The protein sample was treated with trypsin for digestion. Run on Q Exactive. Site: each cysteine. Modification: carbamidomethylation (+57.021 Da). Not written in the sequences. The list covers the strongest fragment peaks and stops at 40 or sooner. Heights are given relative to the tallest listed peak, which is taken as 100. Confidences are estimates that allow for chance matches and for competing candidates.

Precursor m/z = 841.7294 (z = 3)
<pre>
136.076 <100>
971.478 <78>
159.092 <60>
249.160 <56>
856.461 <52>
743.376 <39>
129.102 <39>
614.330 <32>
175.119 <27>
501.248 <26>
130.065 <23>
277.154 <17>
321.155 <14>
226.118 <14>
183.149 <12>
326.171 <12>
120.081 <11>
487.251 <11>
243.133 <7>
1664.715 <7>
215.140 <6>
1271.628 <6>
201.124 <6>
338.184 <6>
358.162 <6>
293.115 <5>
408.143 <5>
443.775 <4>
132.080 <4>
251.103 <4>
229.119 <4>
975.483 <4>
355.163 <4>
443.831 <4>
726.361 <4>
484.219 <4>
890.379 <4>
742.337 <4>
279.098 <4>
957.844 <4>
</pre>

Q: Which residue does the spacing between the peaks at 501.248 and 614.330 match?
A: A difference of 113.082 is observed; it matches leucine or isoleucine (L/I), residue mass 113.084.

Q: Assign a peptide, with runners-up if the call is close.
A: LYEDKPIDYDNWDIEIYYR
Certainty: 0.99

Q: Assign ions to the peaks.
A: immonium Y 136.076, immonium W 159.092, y1 175.119, int(ID-CO) 201.124, int(IE-CO) 215.140, int(ID) 229.119, int(IE) 243.133, a2 249.160, int(DY-CO) 251.103, b2 277.154, int(DY) 279.098, int(YE) 293.115, y2-NH3 321.155, int(PID) 326.171, y2 338.184, int(DIE) 358.162, int(YED) 408.143, y3-NH3 484.219, y3 501.248, y4 614.330, y5 743.376, y6 856.461, y7 971.478, y9 1271.628, y12 1664.715

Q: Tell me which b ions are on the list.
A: b2.

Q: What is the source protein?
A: Alpha-mannosidase (FUT82_03790, A0AAE6ISU0, Treponema phagedenis), residues 740 to 758 (not unique: other genes encoding it, 1).

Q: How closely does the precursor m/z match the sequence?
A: Referenced to the computed m/z of 841.7287, the error is +0.9 ppm.